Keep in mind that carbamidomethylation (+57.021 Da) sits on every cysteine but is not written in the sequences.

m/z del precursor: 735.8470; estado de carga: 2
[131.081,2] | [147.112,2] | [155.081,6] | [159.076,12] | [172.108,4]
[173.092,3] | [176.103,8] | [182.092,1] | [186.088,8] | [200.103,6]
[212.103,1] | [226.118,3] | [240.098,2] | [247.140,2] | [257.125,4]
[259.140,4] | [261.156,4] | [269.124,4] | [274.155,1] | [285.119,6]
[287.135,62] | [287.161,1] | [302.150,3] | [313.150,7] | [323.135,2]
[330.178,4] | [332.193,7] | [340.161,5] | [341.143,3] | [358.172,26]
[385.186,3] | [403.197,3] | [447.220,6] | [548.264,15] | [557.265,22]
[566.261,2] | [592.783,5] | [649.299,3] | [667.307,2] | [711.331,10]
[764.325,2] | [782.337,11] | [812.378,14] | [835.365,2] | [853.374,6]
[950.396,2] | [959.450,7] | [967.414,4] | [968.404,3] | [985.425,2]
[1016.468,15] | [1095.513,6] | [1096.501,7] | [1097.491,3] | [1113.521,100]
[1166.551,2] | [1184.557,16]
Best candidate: TGQAPGFTYTDANK
Conf.: 99%
Molecular formula: C64H95N17O23
Error: +0.5 ppm
Explained intensity: 84%
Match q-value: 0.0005
From protein: Cytochrome c (CYCS, P00004)
Position in protein: 41-54
Organism: Equus caballus
Neutral mass: 1469.679 Da
Residues whose order the peaks leave open: T1-G2
Ion assignments:
131.081 a2
147.112 y1
155.081 int. PG
159.076 b2
172.108 int. QA-CO
186.088 int. GQ
200.103 int. QA
226.118 int. APG
257.125 int. GQA
259.140 a3
261.156 y2
269.124 b3-H2O
287.135 b3
302.150 int. PGF
330.178 a4
332.193 y3
340.161 b4-H2O
341.143 b4-NH3
358.172 b4
403.197 int. PGFT
447.220 y4
548.264 y5
557.265 y10^2+
566.261 int. PGFTY
592.783 y11^2+
667.307 int. PGFTYT
711.331 y6
812.378 y7
959.450 y8
1016.468 y9
1095.513 y10-H2O
1096.501 y10-NH3
1113.521 y10
1166.551 y11-H2O
1184.557 y11

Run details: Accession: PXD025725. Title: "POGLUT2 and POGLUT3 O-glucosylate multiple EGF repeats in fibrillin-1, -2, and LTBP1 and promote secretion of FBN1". Taxonomy: Homo sapiens. Conditions of this sample: strain: HEK293T; material: recombinant protein purified from conditioned medium; genotype: wild type; protein: FBN1 C-terminal fragment. Proteolytic enzyme: trypsin. The peptide ions were fragmented by HCD; the mass spectrometer was Q Exactive.